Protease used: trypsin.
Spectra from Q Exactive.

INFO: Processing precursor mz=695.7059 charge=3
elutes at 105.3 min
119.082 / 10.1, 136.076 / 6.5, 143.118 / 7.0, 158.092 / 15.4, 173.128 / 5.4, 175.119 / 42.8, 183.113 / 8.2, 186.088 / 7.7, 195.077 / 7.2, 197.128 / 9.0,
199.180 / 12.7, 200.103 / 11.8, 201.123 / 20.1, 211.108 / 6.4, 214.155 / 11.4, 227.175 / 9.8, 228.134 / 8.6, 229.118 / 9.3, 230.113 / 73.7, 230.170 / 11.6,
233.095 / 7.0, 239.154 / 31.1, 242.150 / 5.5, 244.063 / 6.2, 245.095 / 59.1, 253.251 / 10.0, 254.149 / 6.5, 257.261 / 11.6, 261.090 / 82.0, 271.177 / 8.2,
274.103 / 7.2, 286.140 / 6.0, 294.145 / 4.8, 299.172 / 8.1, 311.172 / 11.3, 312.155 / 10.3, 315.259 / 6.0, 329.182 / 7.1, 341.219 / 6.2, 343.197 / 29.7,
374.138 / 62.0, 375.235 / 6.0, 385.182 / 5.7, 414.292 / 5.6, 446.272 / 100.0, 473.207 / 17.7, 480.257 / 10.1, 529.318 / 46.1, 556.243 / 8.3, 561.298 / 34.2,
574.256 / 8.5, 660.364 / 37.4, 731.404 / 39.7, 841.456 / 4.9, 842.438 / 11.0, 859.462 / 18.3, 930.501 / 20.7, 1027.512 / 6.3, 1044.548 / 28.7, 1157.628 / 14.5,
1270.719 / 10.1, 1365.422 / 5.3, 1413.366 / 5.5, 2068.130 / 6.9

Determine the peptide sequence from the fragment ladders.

The precursor ion (m/z 695.7059, charge 3+) has a neutral mass of 2084.096 Da.

y ions read from the C-terminal end; the starting point is water plus a proton (19.018):
y1 175.119: +156.101 = R
y3 375.235: +200.116 = possibly L/I + S, or T + V
y4 446.272: +71.037 = A
y5 561.298: +115.026 = D
y6 660.364: +99.066 = V
y7 731.404: +71.040 = A
y8 859.462: +128.058 = Q
y9 930.501: +71.039 = A
y10 1044.548: +114.047 = N
y11 1157.628: +113.080 = L/I
y12 1270.719: +113.091 = L/I
Step from the final y ion to the whole peptide (MH+): 814.38 = residues left unassigned

b series from the N-terminal end, starting value H+ (1.007):
b2 245.095: +244.088 = possibly D + E, or M(+15.99) + P
b3 374.138: +129.043 = E
b4 473.207: +99.069 = V
b5 574.256: +101.049 = T

Across the two ladders, b 574.256 to the complement of y 1270.719: 241.14 = possibly L/I + Q

That gives <244.088>EVT<241.14>LLNAQAVDA<200.116>R; these steps do not settle the rest. Mass does not tell L from I, so L stands for either.

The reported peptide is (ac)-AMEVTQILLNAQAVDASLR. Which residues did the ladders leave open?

244.088 Da is (ac)-AM, whose residues add up to 244.088.
241.14 Da is QI, whose residues add up to 241.143.
200.116 Da is SL, whose residues add up to 200.116.
Calculated mass 2084.094 Da; observed 2084.096 Da.

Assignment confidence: 0.99
Fragment matches:
158.092	y(1)-NH3
173.128	internal-VT-CO
175.119	y(1)
183.113	internal-VT-H2O
186.088	internal-NA
199.180	internal-IL-CO
200.103	internal-AQ
201.123	internal-VT
211.108	internal-EV-H2O
214.155	internal-QI-CO
227.175	internal-IL
228.134	internal-LN
229.118	internal-EV
230.113	internal-TQ
233.095	internal-ME-CO
242.150	internal-QI
245.095	b(2)
261.090	internal-ME
271.177	y(2)-NH3
274.103	internal-DAS
286.140	internal-AVD
299.172	internal-LNA
311.172	internal-VTQ-H2O
329.182	internal-VTQ
341.219	internal-LLN
343.197	internal-TQI
374.138	b(3)
375.235	y(3)
385.182	internal-NAQA
446.272	y(4)
473.207	b(4)
556.243	b(5)-H2O
561.298	y(5)
574.256	b(5)
660.364	y(6)
731.404	y(7)
841.456	y(8)-H2O
842.438	y(8)-NH3
859.462	y(8)
930.501	y(9)
1027.512	y(10)-NH3
1044.548	y(10)
1157.628	y(11)
1270.719	y(12)